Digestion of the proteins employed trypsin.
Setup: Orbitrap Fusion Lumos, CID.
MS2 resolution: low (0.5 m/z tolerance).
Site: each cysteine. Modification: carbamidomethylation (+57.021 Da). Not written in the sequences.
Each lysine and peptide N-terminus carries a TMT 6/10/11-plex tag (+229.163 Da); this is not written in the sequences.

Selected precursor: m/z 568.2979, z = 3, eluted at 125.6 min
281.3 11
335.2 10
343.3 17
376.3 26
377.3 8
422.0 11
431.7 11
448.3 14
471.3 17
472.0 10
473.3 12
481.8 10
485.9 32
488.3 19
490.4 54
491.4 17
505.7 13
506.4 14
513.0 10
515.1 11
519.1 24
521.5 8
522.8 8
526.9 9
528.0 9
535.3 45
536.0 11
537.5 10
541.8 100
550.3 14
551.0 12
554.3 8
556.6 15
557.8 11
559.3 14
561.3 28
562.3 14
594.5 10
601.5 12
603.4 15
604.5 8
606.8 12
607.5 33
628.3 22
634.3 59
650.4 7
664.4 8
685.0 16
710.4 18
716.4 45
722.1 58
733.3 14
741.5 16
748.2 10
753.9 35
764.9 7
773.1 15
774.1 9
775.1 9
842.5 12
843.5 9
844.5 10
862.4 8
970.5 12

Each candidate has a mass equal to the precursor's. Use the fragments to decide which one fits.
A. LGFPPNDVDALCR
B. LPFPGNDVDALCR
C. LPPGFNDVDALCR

LPPGFNDVDALCR, candidate C.

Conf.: high, 99%
Fragment assignments: 335.2 is y2, 343.3 is b1, 448.3 is y3, 481.8 is y8++, 485.9 is b7++, 519.1 is y4, 535.3 is b8++, 594.5 is b4, 628.3 is b10++, 634.3 is y5, 685.0 is b11++, 733.3 is y6, 741.5 is b5, 764.9 is b12++, 970.5 is b7